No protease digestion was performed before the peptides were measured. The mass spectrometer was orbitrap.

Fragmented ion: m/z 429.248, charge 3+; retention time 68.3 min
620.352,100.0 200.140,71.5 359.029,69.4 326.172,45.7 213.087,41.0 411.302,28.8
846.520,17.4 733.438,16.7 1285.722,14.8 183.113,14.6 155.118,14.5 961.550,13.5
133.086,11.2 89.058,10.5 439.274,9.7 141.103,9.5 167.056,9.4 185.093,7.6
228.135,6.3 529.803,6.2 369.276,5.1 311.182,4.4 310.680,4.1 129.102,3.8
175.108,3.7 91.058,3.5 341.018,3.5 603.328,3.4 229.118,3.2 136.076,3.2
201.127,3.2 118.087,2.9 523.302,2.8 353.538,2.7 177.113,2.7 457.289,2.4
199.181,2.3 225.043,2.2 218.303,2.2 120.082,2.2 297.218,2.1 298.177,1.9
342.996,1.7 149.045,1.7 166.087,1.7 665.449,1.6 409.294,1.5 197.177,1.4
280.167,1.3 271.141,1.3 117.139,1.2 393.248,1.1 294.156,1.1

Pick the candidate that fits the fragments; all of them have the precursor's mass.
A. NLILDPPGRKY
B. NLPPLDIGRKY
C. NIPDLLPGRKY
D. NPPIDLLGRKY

Which one? C, NIPDLLPGRKY.

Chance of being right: 99%
Explained peaks: [(523.30, "y4"), (620.35, "y5"), (310.68, "y5^2"), (733.44, "y6"), (846.52, "y7"), (961.55, "y8"), (529.80, "y9^2"), (353.54, "y9^3"), (228.14, "b2"), (603.33, "y5-NH3"), (200.14, "a2"), (1285.72, "p"), (185.09, "internal-PD-CO"), (213.09, "internal-PD"), (229.12, "internal-DL"), (311.18, "internal-PGR"), (326.17, "internal-IPD"), (136.08, "Y immonium")]